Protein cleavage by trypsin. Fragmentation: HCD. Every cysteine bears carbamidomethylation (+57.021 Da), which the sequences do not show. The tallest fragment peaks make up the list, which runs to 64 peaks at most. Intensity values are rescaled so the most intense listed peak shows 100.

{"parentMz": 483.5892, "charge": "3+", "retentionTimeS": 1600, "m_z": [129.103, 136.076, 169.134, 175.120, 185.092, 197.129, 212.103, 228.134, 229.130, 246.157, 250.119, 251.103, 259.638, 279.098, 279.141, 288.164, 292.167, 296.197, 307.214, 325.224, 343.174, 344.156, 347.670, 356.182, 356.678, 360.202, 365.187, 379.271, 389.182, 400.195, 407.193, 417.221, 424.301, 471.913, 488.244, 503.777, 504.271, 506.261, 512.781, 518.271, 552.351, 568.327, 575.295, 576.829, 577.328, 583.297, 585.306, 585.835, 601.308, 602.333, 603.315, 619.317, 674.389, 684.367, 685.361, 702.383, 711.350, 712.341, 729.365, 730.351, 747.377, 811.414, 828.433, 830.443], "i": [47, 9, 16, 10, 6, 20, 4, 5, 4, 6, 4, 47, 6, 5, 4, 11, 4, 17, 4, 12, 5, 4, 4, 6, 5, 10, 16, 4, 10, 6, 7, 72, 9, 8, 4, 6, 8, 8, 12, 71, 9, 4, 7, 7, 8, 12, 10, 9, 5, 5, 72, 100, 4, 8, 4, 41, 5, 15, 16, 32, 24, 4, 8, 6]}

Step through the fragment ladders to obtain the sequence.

Precursor m/z 483.5892 at 3+ works out to 1447.746 Da neutral mass.

y series, read from the C-terminus, beginning at water plus a proton (19.018):
y1 175.120: +156.102 = R
y2 246.157: +71.037 = A
y3 360.202: +114.045 = N
y4 417.221: +57.019 = G
y5 518.271: +101.050 = T
y6 619.317: +101.046 = T
y7 747.377: +128.060 = Q
From the final y ion to the whole peptide (MH+): 701.38 = an unassigned stretch

We read the b series from the N-terminus, starting from a proton (1.007):
b2 279.098: +278.091 = possibly D + Y, or F + M, or M + M(+15.99)
b3 407.193: +128.095 = K
b5 603.315: +196.122 = possibly P + V
b6 702.383: +99.068 = V
b7 830.443: +128.060 = Q

The steps fix <278.091>K<196.122>VQTTGNAR, where a mass stands for residues that they leave open.

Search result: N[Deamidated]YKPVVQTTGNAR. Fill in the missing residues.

278.091: N[Deamidated]Y, 278.090 by calculation
196.122: PV, 196.121 by calculation
Its calculated mass is 1447.742 Da, and the precursor gives 1447.746.

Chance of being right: 0.99
Ion assignments:
175.120 → y1 +R
246.157 → y2 +A
360.202 → y3 +N
417.221 → y4 +G
518.271 → y5 +T
259.638 → y5(2+)
619.317 → y6 +T
747.377 → y7 +Q
585.835 → y11(2+)
279.098 → b2 +N[Deamidated]Y
407.193 → b3 +K
603.315 → b5 +PV
702.383 → b6 +V
830.443 → b7 +Q
229.130 → y2-NH3
343.174 → y3-NH3
400.195 → y4-NH3
601.308 → y6-H2O
729.365 → y7-H2O
730.351 → y7-NH3
365.187 → y7-H2O(2+)
828.433 → y8-H2O
512.781 → y10-H2O(2+)
576.829 → y11-H2O(2+)
389.182 → b3-H2O
585.306 → b5-H2O
684.367 → b6-H2O
685.361 → b6-NH3
251.103 → a2
674.389 → a6
169.134 → internal PV-CO
197.129 → internal PV
228.134 → internal VQ
292.167 → internal YK
296.197 → internal PVV
325.224 → internal KPV
344.156 → internal TGNA
136.076 → imm. Y
577.328 → y11-H2O(2+) 13C